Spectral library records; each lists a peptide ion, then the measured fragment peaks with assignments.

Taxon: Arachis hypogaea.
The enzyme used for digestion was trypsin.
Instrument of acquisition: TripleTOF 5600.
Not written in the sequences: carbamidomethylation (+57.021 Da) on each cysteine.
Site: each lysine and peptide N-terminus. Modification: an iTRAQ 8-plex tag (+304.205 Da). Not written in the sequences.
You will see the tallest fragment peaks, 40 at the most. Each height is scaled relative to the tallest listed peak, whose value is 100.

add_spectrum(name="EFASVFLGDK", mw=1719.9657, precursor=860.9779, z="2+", mz=[141.0992, 143.0993, 145.1010, 147.1076, 159.1004, 160.0868, 163.1081, 201.1834, 203.1862, 219.1954, 221.1941, 255.0869, 305.2090, 404.2791, 434.2533, 434.2739, 451.3089, 451.3245, 581.3217, 623.3528, 652.3624, 736.4233, 739.3905, 820.4305, 838.4458, 838.4849, 852.4832, 883.4938, 883.5380, 985.5192, 1069.6504, 1270.6160, 1270.6720, 1287.7057, 1288.6925, 1416.7415, 1416.7816, 1417.7174, 1720.8606, 1720.9484], height=[5, 6, 5, 5, 6, 5, 7, 19, 8, 12, 4, 4, 5, 9, 13, 4, 16, 10, 8, 12, 7, 5, 7, 8, 6, 7, 6, 7, 5, 7, 5, 5, 7, 4, 5, 7, 8, 5, 19, 100], assignment=["", "", "", "", "", "", "", "", "", "", "", "", "whole tag", "", "b1", "", "", "y1", "b2", "", "b3", "", "b4", "", "b5", "", "prec-NH3²⁺", "", "", "b6", "", "", "b9", "y9", "", "", "", "", "", ""])
ID confidence: 0.99

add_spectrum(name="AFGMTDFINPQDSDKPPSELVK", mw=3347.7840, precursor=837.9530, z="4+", mz=[141.0961, 143.0983, 143.1104, 145.0977, 145.1109, 147.1093, 161.1112, 201.1825, 203.1866, 219.1962, 255.0900, 259.0903, 305.2127, 314.1258, 341.1517, 376.2497, 388.2859, 451.3183, 523.3003, 523.3175, 523.3345, 524.2834, 550.3878, 580.3365, 711.3821, 855.4576, 876.5171, 927.4481, 927.4941, 1024.5814, 1046.5283, 1047.5623, 1073.6259, 1073.6377, 1073.6571, 1074.5183, 1187.5884, 1301.6063, 1674.0076, 1674.8342], height=[33, 16, 22, 23, 28, 25, 16, 94, 15, 56, 15, 17, 38, 20, 17, 69, 16, 66, 17, 24, 20, 18, 21, 62, 27, 21, 15, 100, 28, 24, 19, 15, 33, 22, 30, 36, 25, 18, 39, 38], assignment=["", "", "", "", "", "", "", "", "", "", "", "", "whole tag", "", "", "b1", "", "y1", "", "b2", "", "", "y2", "b3", "b4", "", "", "b6", "", "y13²⁺", "a7", "", "", "", "y7", "b7", "b8", "", "", ""])
ID confidence: 0.99